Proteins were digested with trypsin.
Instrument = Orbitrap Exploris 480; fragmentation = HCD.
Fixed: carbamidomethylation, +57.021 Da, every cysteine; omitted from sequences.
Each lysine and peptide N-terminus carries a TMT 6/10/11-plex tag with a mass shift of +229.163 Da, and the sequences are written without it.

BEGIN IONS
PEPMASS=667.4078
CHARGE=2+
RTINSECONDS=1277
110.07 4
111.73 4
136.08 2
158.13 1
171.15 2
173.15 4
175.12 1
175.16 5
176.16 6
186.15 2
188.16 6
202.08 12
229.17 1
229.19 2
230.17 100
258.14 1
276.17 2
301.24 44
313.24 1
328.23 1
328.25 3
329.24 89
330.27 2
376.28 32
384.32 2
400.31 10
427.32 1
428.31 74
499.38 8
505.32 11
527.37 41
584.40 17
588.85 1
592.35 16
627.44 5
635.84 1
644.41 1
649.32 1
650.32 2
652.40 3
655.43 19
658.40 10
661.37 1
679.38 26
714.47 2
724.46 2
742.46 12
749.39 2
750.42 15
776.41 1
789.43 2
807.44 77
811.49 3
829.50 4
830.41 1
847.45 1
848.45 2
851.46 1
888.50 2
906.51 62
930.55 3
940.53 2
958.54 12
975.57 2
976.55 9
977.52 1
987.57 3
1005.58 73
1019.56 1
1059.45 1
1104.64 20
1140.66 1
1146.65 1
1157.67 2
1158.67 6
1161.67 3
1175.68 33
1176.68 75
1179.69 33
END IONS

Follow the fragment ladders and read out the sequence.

Since the precursor at m/z 667.4078 has charge 2+, its neutral mass is 1332.801 Da.

In the y series, reading runs from the C-terminus and begins at water plus a proton (19.018):
y1 376.28: +357.26 = K(+229.16)
y2 505.32: +129.04 = E
y3 592.35: +87.03 = S
y4 679.38: +87.03 = S
y5 750.42: +71.04 = A
y6 807.44: +57.02 = G
y7 906.51: +99.07 = V
y8 1005.58: +99.07 = V
Final y -> MH+: 328.23 = V with the terminal +229.16

Stepping through the b ions from the N-terminus, beginning from a proton (1.007):
b1 329.24: +328.23 = V with the terminal +229.16
b2 428.31: +99.07 = V
b3 527.37: +99.06 = V
b4 584.40: +57.03 = G
b5 655.43: +71.03 = A
b6 742.46: +87.03 = S
b7 829.50: +87.04 = S
b8 958.54: +129.04 = E
Last b ion to MH+ minus water: 357.26 = K(+229.16)

The peptide that matches is VVVGASSEK, with a calculated mass of 1332.802 Da.

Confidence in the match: very strong
Marked peaks:
tag ion 230.17
b1 329.24
y6 807.44
b2 428.31
y8 1005.58
y7 906.51
a1 301.24
b3 527.37
y1 376.28
y4 679.38
b5 655.43
b4 584.40
y3 592.35
y5 750.42
b8 958.54
b6 742.46
y2 505.32
prec-H2O^2 658.40
a2 400.31
a3 499.38
a5 627.44
b7 829.50
b7-H2O 811.49
y8-H2O 987.57
a8 930.55
y6-H2O 789.43
b8-H2O 940.53
y7-H2O 888.50
b6-H2O 724.46
a6 714.47
y4-H2O 661.37